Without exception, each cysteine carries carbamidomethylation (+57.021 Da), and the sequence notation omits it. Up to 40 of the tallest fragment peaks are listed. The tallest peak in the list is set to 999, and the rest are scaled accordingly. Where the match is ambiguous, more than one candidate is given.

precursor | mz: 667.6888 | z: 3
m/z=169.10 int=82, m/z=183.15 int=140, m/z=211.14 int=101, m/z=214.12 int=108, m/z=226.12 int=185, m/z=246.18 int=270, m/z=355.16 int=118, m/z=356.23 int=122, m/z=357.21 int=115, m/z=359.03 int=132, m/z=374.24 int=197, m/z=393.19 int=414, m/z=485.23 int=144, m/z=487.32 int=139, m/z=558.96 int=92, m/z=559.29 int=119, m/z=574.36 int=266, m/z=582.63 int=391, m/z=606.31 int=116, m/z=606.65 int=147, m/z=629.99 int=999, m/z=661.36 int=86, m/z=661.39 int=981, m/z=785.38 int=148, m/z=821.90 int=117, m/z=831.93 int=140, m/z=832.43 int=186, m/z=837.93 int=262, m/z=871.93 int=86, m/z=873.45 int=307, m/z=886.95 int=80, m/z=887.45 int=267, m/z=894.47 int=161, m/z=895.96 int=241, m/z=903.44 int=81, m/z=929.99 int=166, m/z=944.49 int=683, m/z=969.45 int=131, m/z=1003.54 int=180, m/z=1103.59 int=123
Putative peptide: TFHIGGAASRAAAESSIQVK, probability 90%
Chemical formula: C86H141N27O28
Theoretical neutral mass: 2000.0439 Da
Mass error: +0.3 ppm
Organism: Escherichia coli
Neutral mass: 2000.045 Da
Order taken from the database: T1-R10, V19-K20
Fragment annotation: 214.12 = internal AAA; 246.18 = y2; 356.23 = y3-H2O; 357.21 = y3-NH3; 374.24 = y3; 487.32 = y4; 574.36 = y5; 606.31 = b13^2; 661.39 = y6; 1003.54 = y10

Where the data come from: The sample derives from Escherichia coli. The sample: run type: fraction series; strain: K12; material: affinity pull-down eluate from cell lysate; genotype: SPA-tagged rpoB; treatment: anti-FLAG pull-down, bait RpoB; extract: sulfo-SDA crosslinked tryptic peptides, peptide size exclusion fraction; fraction: SEC fraction 10. Enzymatic digestion was performed using trypsin. Tandem mass spectra were obtained on Orbitrap Fusion Lumos.